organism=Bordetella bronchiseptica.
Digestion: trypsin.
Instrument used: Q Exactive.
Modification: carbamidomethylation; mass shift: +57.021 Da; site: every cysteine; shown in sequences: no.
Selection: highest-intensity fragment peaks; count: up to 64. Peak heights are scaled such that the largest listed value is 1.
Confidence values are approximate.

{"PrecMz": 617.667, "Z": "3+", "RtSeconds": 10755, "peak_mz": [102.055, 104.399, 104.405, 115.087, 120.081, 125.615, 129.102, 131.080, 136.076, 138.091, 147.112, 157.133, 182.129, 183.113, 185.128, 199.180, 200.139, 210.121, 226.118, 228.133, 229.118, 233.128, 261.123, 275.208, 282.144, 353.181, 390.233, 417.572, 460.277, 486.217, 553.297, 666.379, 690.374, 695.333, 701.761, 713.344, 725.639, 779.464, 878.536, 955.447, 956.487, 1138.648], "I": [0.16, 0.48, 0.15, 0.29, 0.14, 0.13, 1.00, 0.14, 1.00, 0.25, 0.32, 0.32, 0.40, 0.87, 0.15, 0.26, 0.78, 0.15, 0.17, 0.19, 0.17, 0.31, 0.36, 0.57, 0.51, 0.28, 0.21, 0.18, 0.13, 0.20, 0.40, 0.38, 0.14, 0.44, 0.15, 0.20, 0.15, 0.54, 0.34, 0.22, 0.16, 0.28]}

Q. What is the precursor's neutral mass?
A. (m/z − 1.00728) × 3 = 1849.979 Da.

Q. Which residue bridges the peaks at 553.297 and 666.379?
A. gap=113.082; residue=leucine or isoleucine (L/I); residue mass=113.084

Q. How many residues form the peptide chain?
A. It has 16 residues.

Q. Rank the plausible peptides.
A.
* QVAALDDPYVLIYDKK	99%

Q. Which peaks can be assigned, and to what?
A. 129.10 y1-H2O, 136.08 Imm-Y, 147.11 y1, 157.13 internal AL-CO, 185.13 internal AL, 200.14 a2, 210.12 b2-H2O, 228.13 b2, 229.12 internal LD, 233.13 internal PY-CO, 261.12 internal PY, 275.21 y2, 282.14 b3-NH3, 353.18 b4-NH3, 390.23 y3, 553.30 y4, 666.38 y5, 695.33 b7-H2O, 713.34 b7, 779.46 y6, 878.54 y7, 955.45 b9-H2O, 1138.65 y9

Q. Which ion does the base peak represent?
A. At m/z 136.076 the ion is Imm-Y, which denotes the immonium ion of tyrosine.

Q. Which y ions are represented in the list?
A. y1, y2, y3, y4, y5, y6, y7 and y9.

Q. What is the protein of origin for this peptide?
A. Chaperonin GroEL (groEL, Q7WNS4), residues 211 to 226.

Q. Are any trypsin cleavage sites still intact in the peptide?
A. Missed cleavages: 1; C-terminal to K15.